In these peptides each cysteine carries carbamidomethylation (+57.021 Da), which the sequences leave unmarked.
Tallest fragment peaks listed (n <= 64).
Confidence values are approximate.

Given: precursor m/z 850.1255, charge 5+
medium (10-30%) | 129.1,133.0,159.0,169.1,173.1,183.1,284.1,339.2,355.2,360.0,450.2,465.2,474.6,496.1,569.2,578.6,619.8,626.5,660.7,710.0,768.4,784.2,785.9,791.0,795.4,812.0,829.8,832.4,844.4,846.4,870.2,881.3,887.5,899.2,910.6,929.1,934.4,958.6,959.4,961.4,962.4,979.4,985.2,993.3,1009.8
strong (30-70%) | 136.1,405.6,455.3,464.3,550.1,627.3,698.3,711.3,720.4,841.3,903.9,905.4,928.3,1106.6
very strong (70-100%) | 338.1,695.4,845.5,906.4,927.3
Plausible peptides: {"DRHDGCSVPISNTLCYCDEFCDRDDSSDCCPDYR": 0.90}
Modified residues: only the fixed ones; Error: -0.2 ppm; Bond coverage: 11 of 33; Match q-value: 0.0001; Source protein: RE01730p (Swim, Q7JWQ7); Organism: Drosophila melanogaster; Measured neutral mass: 4245.591 Da; Order not fixed by the main ion series: D1-V8, P9-I10, S11-T13, L14-C15, Y16-C17, D18-R23, D24-S27, P31-D32, Y33-R34
Identified fragments: 136.1 = imm. Y, 338.1 = y2, 464.3 = b8^2, 496.1 = a4, 550.1 = y4, 569.2 = b10^2, 695.4 = y11^2, 710.0 = y5, 720.4 = b13^2, 845.5 = y19^3, 870.2 = y6, 899.2 = y20^3 or a8, 927.3 = b8, 928.3 = b8 M+1, 985.2 = y7, 1106.6 = y17^2

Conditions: Species listed for the study: Drosophila melanogaster and Homo sapiens. The sample: strain: S2. Proteins were cut into peptides with trypsin. The measurements were made on Orbitrap Fusion. MS2 resolution: low (0.5 m/z tolerance).